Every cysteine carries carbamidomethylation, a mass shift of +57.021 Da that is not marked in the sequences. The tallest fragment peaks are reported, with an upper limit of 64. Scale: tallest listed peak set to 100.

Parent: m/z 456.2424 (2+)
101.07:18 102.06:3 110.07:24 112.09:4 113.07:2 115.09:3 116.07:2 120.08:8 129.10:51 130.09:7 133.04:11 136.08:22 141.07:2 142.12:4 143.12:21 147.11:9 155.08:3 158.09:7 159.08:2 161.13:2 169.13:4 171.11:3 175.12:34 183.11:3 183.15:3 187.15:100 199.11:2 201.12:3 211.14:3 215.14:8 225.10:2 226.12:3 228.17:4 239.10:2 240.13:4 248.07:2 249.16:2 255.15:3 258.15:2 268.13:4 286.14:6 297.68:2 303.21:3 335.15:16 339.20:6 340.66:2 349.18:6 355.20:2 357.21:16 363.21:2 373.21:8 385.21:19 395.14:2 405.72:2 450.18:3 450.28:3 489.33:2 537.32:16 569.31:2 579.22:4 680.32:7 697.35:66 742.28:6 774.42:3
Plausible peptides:
- TICSFKR (very strong)
Modifications: only the fixed ones | Molecular formula: C39H66N12O11S | Matched intensity: 47% | Bond coverage: 6 of 6 | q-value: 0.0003 | Organism: Neurospora crassa | Residues whose order the peaks leave open: none
Interpreted peaks:
187.15	a2
697.35	y5
175.12	y1
537.32	y4
133.04	Imm-C(cam)
215.14	b2
120.08	Imm-F
158.09	y1-NH3
680.32	y5-NH3
349.18	y5²⁺
112.09	Imm-R-NH3
450.28	y3
303.21	y2
405.72	y6²⁺
340.66	y5-NH3²⁺
248.07	int(CS)
395.14	int(CSF)

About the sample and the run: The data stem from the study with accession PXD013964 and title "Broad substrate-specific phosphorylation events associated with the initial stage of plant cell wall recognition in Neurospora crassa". The biological source of the sample is Neurospora crassa. Recorded for this sample: strain: FGSC 2489; genotype: wild type; medium: Vogel's salts, pre-grown on 2% sucrose; treatment: D-xylose; dose: 2 mM; time: 2 minute. The digestion used trypsin. Instrument for these spectra: Q Exactive.